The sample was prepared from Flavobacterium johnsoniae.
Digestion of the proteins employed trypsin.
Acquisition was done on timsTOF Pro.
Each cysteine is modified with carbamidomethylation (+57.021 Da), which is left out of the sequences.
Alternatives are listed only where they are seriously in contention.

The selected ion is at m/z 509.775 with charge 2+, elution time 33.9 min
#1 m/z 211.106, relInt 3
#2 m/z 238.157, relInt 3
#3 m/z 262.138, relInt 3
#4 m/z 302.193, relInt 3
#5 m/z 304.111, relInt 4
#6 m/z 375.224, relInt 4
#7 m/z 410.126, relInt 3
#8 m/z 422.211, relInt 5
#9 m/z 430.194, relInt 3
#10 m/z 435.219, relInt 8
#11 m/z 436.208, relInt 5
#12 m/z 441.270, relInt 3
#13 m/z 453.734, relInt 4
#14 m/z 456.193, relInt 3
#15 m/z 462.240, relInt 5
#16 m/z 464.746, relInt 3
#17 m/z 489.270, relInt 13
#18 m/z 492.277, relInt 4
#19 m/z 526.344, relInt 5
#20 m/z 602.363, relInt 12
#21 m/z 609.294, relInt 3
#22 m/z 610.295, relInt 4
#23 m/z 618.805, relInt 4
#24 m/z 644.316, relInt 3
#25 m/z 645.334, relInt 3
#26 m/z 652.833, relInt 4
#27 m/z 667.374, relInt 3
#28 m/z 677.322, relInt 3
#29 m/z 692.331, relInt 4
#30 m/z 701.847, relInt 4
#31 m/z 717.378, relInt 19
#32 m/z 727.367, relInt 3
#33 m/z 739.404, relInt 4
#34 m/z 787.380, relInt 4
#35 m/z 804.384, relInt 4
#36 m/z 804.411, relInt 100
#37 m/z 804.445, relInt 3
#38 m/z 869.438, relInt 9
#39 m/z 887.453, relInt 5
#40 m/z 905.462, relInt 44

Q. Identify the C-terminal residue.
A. It is lysine (K).

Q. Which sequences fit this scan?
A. LTSDLNLDK (99%)

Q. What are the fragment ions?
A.
| m/z | ion |
|---|---|
| 262.14 | y2 |
| 375.22 | y3 |
| 430.19 | int(SDLN) |
| 489.27 | y4 |
| 644.32 | b6 |
| 717.38 | y6 |
| 739.40 | b7-18 |
| 787.38 | y7-17 |
| 804.41 | y7 |
| 887.45 | y8-18 |
| 905.46 | y8 |

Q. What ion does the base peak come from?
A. It is y7 at m/z 804.411: the last 7 residues (SDLNLDK), charge 1+.

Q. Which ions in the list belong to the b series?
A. b6.